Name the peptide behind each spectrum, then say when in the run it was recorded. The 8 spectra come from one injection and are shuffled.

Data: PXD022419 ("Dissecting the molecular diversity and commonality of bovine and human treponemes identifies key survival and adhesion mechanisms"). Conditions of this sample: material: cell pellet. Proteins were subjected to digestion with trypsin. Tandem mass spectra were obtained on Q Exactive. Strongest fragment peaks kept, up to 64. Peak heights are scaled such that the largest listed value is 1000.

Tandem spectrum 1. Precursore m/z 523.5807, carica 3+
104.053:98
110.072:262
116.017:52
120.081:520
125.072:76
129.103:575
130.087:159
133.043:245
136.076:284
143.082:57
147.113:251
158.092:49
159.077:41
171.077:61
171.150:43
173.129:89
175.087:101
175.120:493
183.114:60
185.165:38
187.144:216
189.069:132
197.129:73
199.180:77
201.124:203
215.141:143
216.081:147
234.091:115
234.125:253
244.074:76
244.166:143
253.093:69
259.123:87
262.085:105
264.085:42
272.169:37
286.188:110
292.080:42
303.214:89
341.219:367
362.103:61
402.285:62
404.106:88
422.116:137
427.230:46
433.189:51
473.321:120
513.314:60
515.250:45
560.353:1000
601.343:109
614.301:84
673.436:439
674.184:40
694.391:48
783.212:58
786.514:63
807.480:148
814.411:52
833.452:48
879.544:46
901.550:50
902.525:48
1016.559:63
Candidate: C[Carbamidomethyl]TC[Carbamidomethyl]MDDIISAVKR (confidence 99%)
Labelled peaks: 560.353 y5, 175.120 y1, 673.436 y6, 133.043 a1, 422.116 b3, 473.321 y4, 234.091 a2, 286.188 y2-NH3, 262.085 b2, 104.053 immonium M, 303.214 y2, 404.106 b3-H2O, 244.074 b2-H2O, 786.514 y7, 402.285 y3, 362.103 internal-MDD, 783.212 b6, 901.550 y8, 158.092 y1-NH3, 272.169 y5-NH3^2
Elution time: 48.9 minutes

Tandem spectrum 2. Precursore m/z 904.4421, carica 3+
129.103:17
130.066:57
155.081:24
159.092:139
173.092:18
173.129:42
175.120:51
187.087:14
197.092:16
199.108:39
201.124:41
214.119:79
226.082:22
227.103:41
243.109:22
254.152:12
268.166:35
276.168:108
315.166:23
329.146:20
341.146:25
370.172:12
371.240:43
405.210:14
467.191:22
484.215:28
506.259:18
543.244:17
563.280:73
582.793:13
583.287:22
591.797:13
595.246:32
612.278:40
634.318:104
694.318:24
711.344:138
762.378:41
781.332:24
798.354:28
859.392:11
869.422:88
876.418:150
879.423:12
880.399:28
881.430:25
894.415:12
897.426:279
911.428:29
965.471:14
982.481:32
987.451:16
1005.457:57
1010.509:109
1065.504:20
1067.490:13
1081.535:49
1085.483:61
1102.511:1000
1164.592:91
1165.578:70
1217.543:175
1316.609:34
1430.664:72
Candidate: VPGTNNQWLATVNVDPENQAGTETR (confidence 99%)
Labelled peaks: 1102.511 y10, 897.426 b8, 1217.543 y11, 876.418 y8, 159.092 immonium W, 711.344 b7, 1010.509 b9, 276.168 y2, 634.318 y6, 1164.592 b11-H2O, 214.119 internal-VN, 563.280 y5, 1430.664 y13, 1165.578 b11-NH3, 1085.483 y10-NH3, 1005.457 y9, 175.120 y1, 173.129 internal-TV-CO, 762.378 y7, 201.124 internal-TV, 227.103 internal-PE, 612.278 internal-PGTNNQ, 199.108 internal-PE-CO, 1316.609 y12, 484.215 internal-PGTNN, 880.399 b8-NH3, 341.146 internal-PEN, 694.318 b7-NH3, 155.081 internal-PG, 315.166 internal-TVN, 583.287 b6, 243.109 internal-NQ, 329.146 internal-NVD, 173.092 internal-AT, 506.259 y4, 543.244 y10-NH3^2, 987.451 y9-H2O, 405.210 y3, 254.152 b3, 370.172 internal-PGTN, 859.392 y8-NH3
Elution time: 57.4 minutes

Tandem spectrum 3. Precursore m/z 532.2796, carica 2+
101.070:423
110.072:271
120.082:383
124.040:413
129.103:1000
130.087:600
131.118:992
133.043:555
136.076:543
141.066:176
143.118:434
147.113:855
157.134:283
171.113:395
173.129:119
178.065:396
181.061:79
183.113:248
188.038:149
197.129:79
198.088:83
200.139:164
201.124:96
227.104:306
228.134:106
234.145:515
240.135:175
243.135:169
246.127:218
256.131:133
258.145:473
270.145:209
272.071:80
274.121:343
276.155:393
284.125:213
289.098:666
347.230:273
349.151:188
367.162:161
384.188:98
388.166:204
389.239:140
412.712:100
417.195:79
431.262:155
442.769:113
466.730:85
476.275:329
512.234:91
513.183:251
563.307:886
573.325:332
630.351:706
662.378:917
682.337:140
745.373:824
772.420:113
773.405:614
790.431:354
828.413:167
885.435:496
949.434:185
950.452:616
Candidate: IC[Carbamidomethyl]QVSSLEK (confidence 99%)
Labelled peaks: 129.103 y1-H2O, 662.378 y6, 563.307 y5, 147.113 y1, 950.452 y8, 773.405 y7-NH3, 130.087 y1-NH3, 133.043 immonium C(cam), 258.145 y2-H2O, 101.070 immonium Q, 276.155 y2, 790.431 y7, 274.121 b2, 476.275 y4, 246.127 a2, 388.166 internal-C[Carbamidomethyl]QV, 389.239 y3, 772.420 y7-H2O, 466.730 y8-H2O^2, 417.195 internal-SSLE
Elution time: 28.5 minutes

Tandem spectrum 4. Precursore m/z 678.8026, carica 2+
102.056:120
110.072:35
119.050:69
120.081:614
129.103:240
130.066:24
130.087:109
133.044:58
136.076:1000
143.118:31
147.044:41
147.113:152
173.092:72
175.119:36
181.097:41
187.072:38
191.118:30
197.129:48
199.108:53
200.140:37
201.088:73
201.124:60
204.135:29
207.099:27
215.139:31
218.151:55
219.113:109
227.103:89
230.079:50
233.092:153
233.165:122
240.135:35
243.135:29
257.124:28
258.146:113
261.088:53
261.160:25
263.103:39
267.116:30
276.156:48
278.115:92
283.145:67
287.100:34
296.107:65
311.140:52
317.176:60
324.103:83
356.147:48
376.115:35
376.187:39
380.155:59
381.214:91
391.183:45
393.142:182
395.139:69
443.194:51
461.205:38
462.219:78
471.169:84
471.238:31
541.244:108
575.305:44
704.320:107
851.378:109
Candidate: YNDIFYC[Carbamidomethyl]YAK (confidence 99%)
Labelled peaks: 136.076 immonium Y, 120.081 immonium F, 129.103 y1-H2O, 393.142 b3, 147.113 y1, 233.165 internal-IF-CO, 130.087 y1-NH3, 851.378 y6, 541.244 y4, 278.115 b2, 381.214 y3, 471.169 internal-FYC[Carbamidomethyl], 324.103 internal-YC[Carbamidomethyl], 395.139 internal-C[Carbamidomethyl]YA, 283.145 internal-FY-CO, 296.107 internal-YC[Carbamidomethyl]-CO, 201.124 y2-NH3, 133.044 immonium C(cam), 218.151 y2, 261.088 b2-NH3, 311.140 internal-FY, 230.079 internal-ND, 376.187 internal-DIF, 200.140 y2-H2O, 376.115 b3-NH3, 261.160 internal-IF
Elution time: 51.9 minutes

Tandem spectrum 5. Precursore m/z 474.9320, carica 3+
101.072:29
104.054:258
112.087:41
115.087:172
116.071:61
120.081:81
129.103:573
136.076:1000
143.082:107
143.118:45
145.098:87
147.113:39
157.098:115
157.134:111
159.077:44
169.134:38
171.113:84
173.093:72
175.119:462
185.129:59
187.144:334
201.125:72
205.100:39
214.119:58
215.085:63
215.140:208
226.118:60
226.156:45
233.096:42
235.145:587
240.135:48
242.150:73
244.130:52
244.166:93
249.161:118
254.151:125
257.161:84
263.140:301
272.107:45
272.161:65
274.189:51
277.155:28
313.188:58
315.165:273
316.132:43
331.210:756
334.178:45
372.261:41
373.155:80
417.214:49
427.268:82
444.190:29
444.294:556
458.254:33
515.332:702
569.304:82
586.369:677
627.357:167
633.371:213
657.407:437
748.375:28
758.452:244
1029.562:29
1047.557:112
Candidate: VYIGTMTAAALGVR (confidence 99%)
Labelled peaks: 136.076 immonium Y, 331.210 y3, 515.332 y5, 586.369 y6, 235.145 a2, 129.103 internal-GV-CO, 444.294 y4, 175.119 y1, 657.407 y7, 263.140 b2, 315.165 internal-TAAA, 104.054 immonium M, 758.452 y8, 115.087 internal-AA-CO, 254.151 internal-IGT-H2O, 249.161 internal-YI-CO, 157.098 internal-GV, 1047.557 y11, 157.134 internal-AL-CO, 143.082 internal-AA, 145.098 internal-TA-CO, 257.161 y2-NH3, 171.113 internal-IG, 427.268 y4-NH3, 242.150 internal-ALG, 173.093 internal-TA, 272.161 internal-IGT, 215.085 internal-TM-H2O, 226.118 internal-TAA-H2O, 185.129 internal-AL, 313.188 internal-AALG, 214.119 internal-AAA, 244.130 internal-TAA, 274.189 y2, 143.118 internal-IG-CO, 334.178 internal-YIG, 159.077 internal-GT, 233.096 internal-TM, 112.087 immonium R-NH3, 205.100 internal-TM-CO, 1029.562 y11-H2O, 748.375 b7-H2O, 277.155 internal-YI
Elution time: 57.8 minutes

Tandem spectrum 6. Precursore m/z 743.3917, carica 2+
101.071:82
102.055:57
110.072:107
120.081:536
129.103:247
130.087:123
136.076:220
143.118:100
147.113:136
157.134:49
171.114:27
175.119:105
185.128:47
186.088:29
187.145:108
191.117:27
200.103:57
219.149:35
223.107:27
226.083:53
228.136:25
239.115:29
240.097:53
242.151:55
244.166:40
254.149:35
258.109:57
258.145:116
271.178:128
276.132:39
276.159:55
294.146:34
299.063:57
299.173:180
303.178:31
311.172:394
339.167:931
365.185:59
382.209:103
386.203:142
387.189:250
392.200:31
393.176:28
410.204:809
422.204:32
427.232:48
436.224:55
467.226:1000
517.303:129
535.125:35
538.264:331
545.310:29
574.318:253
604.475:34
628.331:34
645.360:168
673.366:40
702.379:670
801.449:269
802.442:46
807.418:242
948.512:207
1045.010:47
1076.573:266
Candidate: [Gln->pyro-Glu]-QNLAGAFVGAGLQEK (confidence 99%)
Labelled peaks: 467.226 b5, 339.167 b3, 410.204 b4, 702.379 y7, 120.081 immonium F, 311.172 a3, 538.264 b6, 801.449 y8, 1076.573 y11, 574.318 y5, 387.189 y3-NH3, 129.103 y1-H2O, 948.512 y9, 299.173 internal-NLA, 645.360 y6, 386.203 y3-H2O, 147.113 y1, 517.303 y4, 130.087 y1-NH3, 258.145 y2-H2O, 382.209 a4, 143.118 internal-GL-CO, 101.071 immonium Q, 200.103 internal-AGA, 258.109 internal-QE, 102.055 immonium E, 276.159 y2, 242.151 internal-LQ, 240.097 internal-QE-H2O, 226.083 b2, 157.134 internal-LA-CO, 185.128 internal-LA, 628.331 y6-NH3, 186.088 internal-GAG, 393.176 b4-NH3, 171.114 internal-GL, 228.136 internal-NL
Elution time: 67.3 minutes

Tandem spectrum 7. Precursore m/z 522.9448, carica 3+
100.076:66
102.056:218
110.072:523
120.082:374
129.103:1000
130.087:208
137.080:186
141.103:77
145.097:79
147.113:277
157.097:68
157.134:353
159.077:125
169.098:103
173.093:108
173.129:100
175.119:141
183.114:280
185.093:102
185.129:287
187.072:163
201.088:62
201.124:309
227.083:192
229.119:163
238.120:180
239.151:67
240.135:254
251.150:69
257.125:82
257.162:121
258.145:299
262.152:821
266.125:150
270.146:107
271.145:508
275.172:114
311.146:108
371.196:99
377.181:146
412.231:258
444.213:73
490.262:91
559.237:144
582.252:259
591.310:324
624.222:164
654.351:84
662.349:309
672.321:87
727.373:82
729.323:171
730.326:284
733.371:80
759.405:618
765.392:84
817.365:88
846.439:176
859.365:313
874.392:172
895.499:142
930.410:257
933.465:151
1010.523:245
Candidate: IDAEKDIQEIHQK (confidence 99%)
Labelled peaks: 129.103 y1-H2O, 110.072 immonium H, 201.124 a2, 258.145 y2-NH3, 147.113 y1, 412.231 y3, 1010.523 y8, 102.056 immonium E, 130.087 y1-NH3, 229.119 b2, 895.499 y7, 257.162 y2-H2O, 275.172 y2, 270.146 b5-H2O^2, 371.196 internal-IQE, 672.321 b6, 654.351 y5, 765.392 y6-NH3, 727.373 y12^2, 444.213 internal-DAEK
Elution time: 30.4 minutes

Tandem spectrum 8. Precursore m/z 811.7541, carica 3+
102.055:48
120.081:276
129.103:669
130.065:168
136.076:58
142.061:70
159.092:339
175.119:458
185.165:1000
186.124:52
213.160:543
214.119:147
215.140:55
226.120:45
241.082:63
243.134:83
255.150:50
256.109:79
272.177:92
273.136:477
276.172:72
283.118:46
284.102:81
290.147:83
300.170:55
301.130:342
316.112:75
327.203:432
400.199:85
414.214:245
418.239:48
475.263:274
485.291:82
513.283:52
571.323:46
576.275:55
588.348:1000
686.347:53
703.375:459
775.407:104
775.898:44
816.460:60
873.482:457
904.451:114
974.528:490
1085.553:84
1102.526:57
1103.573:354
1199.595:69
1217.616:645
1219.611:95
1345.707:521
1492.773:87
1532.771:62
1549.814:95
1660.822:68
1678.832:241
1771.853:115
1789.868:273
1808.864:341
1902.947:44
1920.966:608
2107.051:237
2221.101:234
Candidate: IVNWLEEGFKNETGIDLGKDR (confidence 99%)
Labelled peaks: 185.165 a2, 588.348 y5, 1217.616 y11, 1920.966 y17, 213.160 b2, 1345.707 y12, 974.528 y9, 273.136 internal-NW-CO, 703.375 y6, 175.119 y1, 873.482 y8, 327.203 b3, 1103.573 y10, 301.130 internal-NW, 159.092 immonium W, 120.081 immonium F, 475.263 y4, 1789.868 y16-H2O, 414.214 internal-NWL, 1678.832 y15, 2107.051 y18, 2221.101 y19, 214.119 internal-VN, 904.451 y16^2, 775.407 y14^2, 1549.814 y14, 272.177 internal-WL-CO, 1492.773 y13, 400.199 internal-VNW, 1085.553 y10-H2O, 243.134 internal-LE, 290.147 y2, 485.291 a4, 316.112 internal-EEG, 276.172 internal-FK, 1660.822 y15-H2O, 1532.771 y14-NH3, 816.460 y7, 300.170 internal-WL, 215.140 internal-LE-CO, 686.347 y6-NH3, 186.124 internal-GK, 513.283 b4, 102.055 immonium E, 418.239 y3, 571.323 y5-NH3, 1902.947 y17-H2O
Elution time: 63.1 minutes